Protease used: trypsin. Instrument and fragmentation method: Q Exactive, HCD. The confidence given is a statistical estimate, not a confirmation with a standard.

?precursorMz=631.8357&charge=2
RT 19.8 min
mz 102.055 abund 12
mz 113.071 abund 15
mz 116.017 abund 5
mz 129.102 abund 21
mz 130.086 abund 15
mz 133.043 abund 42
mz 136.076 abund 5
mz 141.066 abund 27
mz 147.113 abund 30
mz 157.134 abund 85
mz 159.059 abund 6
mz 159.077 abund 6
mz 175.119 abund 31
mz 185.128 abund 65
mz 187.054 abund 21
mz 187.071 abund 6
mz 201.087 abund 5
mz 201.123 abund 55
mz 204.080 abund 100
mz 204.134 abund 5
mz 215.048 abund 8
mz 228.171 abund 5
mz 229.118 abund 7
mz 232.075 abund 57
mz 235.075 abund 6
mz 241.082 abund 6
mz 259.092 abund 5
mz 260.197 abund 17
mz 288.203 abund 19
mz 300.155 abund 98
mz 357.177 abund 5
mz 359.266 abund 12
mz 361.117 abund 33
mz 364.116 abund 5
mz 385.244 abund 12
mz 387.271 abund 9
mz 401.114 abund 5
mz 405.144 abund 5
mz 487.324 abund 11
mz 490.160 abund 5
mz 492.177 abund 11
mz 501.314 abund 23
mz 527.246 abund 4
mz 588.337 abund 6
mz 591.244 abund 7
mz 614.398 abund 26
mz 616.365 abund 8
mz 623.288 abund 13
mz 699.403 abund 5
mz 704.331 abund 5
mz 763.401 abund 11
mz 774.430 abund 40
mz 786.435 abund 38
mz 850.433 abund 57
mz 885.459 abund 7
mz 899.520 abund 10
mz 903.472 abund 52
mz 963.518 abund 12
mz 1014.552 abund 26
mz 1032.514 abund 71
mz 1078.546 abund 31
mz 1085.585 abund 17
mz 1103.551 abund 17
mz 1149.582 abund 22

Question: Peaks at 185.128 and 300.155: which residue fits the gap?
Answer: Gap: 115.027 | Match: aspartate (D) | Residue mass: 115.027

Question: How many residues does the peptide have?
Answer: Peptide length = 11 residues.

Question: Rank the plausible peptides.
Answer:
1. IADISM[Oxidation]EQVLK [confident, 99%]

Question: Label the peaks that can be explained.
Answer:
147.113: y1
260.197: y2
359.266: y3
487.324: y4
616.365: y5
763.401: y6
850.433: y7
963.518: y8
1078.546: y9
1149.582: y10
185.128: b2
300.155: b3
129.102: y1-H2O
130.086: y1-NH3
699.403: y6-CH4SO
786.435: y7-CH4SO
899.520: y8-CH4SO
1014.552: y9-CH4SO
1085.585: y10-CH4SO
157.134: a2
357.177: internal EQV
364.116: internal SM[Oxidation]E
405.144: internal M[Oxidation]EQ
492.177: internal SM[Oxidation]EQ
102.055: E immonium

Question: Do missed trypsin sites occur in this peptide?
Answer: None.

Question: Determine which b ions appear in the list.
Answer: b2 and b3.

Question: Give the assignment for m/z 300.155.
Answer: Ion b3 is the peak at m/z 300.155: the first 3 residues (IAD), charge 1+.